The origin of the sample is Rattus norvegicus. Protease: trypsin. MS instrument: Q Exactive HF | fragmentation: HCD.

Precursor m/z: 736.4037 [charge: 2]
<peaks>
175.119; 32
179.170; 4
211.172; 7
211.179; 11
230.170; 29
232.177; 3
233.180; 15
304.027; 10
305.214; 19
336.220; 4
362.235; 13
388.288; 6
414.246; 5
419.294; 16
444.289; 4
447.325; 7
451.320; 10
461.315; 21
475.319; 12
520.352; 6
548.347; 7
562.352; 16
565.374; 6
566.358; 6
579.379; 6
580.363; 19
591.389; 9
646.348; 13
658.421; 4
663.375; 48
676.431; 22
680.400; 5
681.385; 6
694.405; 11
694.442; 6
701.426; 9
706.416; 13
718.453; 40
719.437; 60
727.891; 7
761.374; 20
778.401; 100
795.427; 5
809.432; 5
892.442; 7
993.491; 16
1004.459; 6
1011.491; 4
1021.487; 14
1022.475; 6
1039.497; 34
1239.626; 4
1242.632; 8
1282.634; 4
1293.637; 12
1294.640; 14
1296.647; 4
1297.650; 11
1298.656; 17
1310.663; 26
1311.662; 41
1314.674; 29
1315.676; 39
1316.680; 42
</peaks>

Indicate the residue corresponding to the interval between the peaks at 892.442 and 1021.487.
Observed difference: 129.045. Matching residue: glutamate (E). Residue mass: 129.043.

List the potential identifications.
#1 [TMTpro]-RSDDNEK[TMTpro] [0.99]

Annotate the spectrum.
451.320 (y1), 580.363 (y2), 694.405 (y3), 809.432 (y4), 1011.491 (y6), 461.315 (b1), 548.347 (b2), 663.375 (b3), 778.401 (b4), 892.442 (b5), 1021.487 (b6), 562.352 (y2-H2O), 646.348 (b3-NH3), 761.374 (b4-NH3), 1004.459 (b6-NH3), 520.352 (a2), 993.491 (a6), 727.891 (p-NH3²⁺), 305.214 (cleaved tag)

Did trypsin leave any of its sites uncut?
1, located after R1.

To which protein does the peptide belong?
Adenylate kinase 2, mitochondrial (Ak2, P29410), residues 175 to 181.

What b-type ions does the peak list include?
b1, b2, b3, b4, b5 and b6.